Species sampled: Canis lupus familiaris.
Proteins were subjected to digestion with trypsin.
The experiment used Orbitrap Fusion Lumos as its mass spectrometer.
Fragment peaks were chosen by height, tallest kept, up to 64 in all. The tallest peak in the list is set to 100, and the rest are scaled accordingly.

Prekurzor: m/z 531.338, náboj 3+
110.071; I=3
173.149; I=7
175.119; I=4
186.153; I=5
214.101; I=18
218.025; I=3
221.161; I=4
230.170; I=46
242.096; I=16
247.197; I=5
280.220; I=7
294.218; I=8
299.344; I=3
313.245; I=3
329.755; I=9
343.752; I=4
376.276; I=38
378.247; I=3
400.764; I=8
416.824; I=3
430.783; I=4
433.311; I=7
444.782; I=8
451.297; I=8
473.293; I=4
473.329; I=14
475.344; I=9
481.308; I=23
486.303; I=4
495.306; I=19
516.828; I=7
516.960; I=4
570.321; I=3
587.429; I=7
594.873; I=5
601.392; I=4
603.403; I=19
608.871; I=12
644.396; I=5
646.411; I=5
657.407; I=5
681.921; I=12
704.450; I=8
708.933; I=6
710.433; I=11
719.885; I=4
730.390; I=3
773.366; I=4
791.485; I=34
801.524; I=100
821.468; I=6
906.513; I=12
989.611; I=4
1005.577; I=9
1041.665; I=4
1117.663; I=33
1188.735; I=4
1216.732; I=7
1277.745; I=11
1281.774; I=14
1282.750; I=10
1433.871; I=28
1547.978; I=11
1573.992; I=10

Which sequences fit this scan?
[TMT6plex]-K[TMT6plex]VDSTAGVK[TMT6plex], 0.99

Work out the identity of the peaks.
y1 at 376.276, y2 at 475.344, y4 at 603.403, y5 at 704.450, y6 at 791.485, y7 at 906.513, y8 at 1005.577, b1 at 587.429, b1²⁺ at 294.218, b2²⁺ at 343.752, b3 at 801.524, b4²⁺ at 444.782, b5 at 989.611, b5²⁺ at 495.306, b7 at 1117.663, b8 at 1216.732, b8²⁺ at 608.871, b5-H2O²⁺ at 486.303, a8 at 1188.735, whole tag at 230.170

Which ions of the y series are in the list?
y1, y2, y4, y5, y6, y7 and y8.

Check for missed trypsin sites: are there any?
1 found, after K1.

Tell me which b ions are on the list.
b1, b2, b3, b4, b5, b7 and b8.